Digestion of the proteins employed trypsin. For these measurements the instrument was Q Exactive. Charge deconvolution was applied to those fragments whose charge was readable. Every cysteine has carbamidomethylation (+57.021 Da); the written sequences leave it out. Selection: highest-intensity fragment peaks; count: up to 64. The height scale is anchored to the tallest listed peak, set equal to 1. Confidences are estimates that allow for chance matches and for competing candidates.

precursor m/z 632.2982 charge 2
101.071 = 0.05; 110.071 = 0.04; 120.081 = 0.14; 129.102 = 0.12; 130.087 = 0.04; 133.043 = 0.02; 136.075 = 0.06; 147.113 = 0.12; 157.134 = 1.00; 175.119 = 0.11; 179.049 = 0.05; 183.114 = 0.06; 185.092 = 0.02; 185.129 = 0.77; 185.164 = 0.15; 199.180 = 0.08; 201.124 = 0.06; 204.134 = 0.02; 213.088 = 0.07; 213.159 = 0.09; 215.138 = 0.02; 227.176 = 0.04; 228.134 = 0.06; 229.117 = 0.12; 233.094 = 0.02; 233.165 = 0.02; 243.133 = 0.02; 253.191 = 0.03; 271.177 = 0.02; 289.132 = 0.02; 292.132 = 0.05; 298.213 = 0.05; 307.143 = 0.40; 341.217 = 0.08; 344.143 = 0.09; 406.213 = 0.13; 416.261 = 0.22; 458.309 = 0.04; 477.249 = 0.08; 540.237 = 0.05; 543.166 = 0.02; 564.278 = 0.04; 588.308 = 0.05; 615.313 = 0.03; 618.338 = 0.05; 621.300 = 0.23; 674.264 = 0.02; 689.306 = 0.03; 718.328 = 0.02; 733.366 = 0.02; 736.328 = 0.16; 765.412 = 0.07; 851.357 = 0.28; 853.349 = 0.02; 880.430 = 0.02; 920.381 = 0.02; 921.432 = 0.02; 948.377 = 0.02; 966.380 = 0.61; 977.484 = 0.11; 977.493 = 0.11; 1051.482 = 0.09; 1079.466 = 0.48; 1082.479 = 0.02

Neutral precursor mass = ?
In daltons, 1262.582, from (m/z − 1.00728) × 2.

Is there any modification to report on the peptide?
No modification to report.

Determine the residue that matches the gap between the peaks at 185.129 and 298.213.
Gap of 113.084 observed, consistent with residue mass 113.084 for leucine or isoleucine (L/I).

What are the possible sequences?
ALLDDDGSAVCK
Estimated confidence: high
Other possibilities: none

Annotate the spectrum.
129.102 y1-18; 130.087 y1-17; 133.043 immonium C(cam); 147.113 y1; 157.134 a2; 185.129 b2; 199.180 LL-28 internal; 201.124 LD-28 internal; 227.176 LL internal; 229.117 LD internal; 289.132 y2-18; 298.213 b3; 307.143 y2; 344.143 LDD internal; 406.213 y3; 477.249 y4; 540.237 y10^2+; 564.278 y5; 621.300 y6; 736.328 y7; 851.357 y8; 948.377 y9-18; 966.380 y9; 1079.466 y10

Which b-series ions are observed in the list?
b2 and b3.

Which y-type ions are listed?
y1, y2, y3, y4, y5, y6, y7, y8, y9 and y10.

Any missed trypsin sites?
It has none.

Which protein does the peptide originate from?
DNA polymerase (NEMVEDRAFT_v1g233970, A7RH52), residues 1004 to 1015.